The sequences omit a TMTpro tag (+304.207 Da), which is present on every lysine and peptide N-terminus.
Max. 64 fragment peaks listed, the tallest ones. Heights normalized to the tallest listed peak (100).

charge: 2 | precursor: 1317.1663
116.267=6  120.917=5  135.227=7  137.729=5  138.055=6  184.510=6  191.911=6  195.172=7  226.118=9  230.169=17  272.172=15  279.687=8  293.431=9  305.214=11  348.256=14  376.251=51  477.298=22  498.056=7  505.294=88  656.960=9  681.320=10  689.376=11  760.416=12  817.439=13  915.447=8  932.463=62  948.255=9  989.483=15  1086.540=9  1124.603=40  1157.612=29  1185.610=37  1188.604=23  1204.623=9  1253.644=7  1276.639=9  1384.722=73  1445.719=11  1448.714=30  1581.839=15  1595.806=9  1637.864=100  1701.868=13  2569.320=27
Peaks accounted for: 272.172 -> y2+, 1188.604 -> y11+, 1448.714 -> y13+, 1701.868 -> y16+, 376.251 -> b1+, 505.294 -> b2+, 689.376 -> b4+, 760.416 -> b5+, 817.439 -> b6+, 932.463 -> b7+, 989.483 -> b8+, 1086.540 -> b9+, 1185.610 -> b10+, 1445.719 -> b12+, 1124.603 -> y11-CH4SO+, 1384.722 -> y13-CH4SO+, 1637.864 -> y16-CH4SO+, 348.256 -> a1+, 477.298 -> a2+, 1157.612 -> a10+, 226.118 -> internal PQ, 305.214 -> whole tag
Peptide candidates: {"AEPSAGDGPVPYPQSSGSLIM(+15.99)PR": "85%", "AEPSAGDGPVPYP(+15.99)QSSGSLIMPR": "15%"}
The doubt is over which residue is modified.
Mods: oxidation on M21
Chemical formula: C108[13C]7H182N28[15N]2O38S
Intensity explained: 77%
Cleavages seen: 11 of 22
Protein match: Protein TANC1 (Tanc1, Q0VGY8)
Position in protein: 285-307

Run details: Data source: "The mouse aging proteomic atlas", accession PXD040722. The sample analysed here came from Mus musculus. Tissue pulverised in liquid nitrogen; whole-tissue lysate in Laemmli buffer or low-soluble fraction after SDS/water washes; S-Trap trypsin digestion, TMT16plex labelling, high-pH RP fractionation; nano-LC C18 on Orbitrap Fusion Lumos, positive DDA. Sample conditions: strain: C57BL/6J; genotype: wild type; mixed in run: ages 6, 15, 24 and 30 months. Enzyme used for proteolysis: trypsin. The instrument used was Orbitrap Fusion Lumos.